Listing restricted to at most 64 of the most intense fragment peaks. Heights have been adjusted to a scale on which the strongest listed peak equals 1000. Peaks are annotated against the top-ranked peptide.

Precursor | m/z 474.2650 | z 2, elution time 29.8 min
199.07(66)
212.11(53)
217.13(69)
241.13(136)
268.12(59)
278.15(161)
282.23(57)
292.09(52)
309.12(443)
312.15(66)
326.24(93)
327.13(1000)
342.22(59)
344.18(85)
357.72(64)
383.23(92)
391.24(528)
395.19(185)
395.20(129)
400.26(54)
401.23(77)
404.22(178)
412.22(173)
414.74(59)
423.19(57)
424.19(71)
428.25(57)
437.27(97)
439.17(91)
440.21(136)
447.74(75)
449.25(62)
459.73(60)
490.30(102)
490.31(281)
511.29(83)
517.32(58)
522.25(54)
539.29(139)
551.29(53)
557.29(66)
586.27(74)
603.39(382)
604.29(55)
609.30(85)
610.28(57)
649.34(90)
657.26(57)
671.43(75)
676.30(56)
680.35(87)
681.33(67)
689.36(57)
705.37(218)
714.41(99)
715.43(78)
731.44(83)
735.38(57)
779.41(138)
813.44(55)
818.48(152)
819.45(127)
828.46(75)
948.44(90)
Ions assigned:
  327.13 b_3-18
  391.24 y_3
  603.39 y_5
  490.31 y_4
  278.15 y_2
  818.48 y_7
  539.29 b_5-18
  440.21 b_4-18
  731.44 y_6
  401.23 y_7-17^2
  199.07 b_2-18
  557.29 b_5
  428.25 internal-SQLV
Match: ESQLVIMK
Confidence in the match: firm, 99%
Chemical formula: C41H74N10O13S; Calculated mass: 946.5158 Da; Precursor error: -0.3 ppm; Matched intensity: 40%; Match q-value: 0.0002; Organism: Caulobacter vibrioides; Observed mass: 946.515 Da; Order not shown by the fragments: M7-K8

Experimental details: Sample organism: Caulobacter vibrioides NA1000. Conditions of this sample: strain: NA1000; material: whole cells. Enzyme: trypsin. The instrument in this experiment was timsTOF Pro.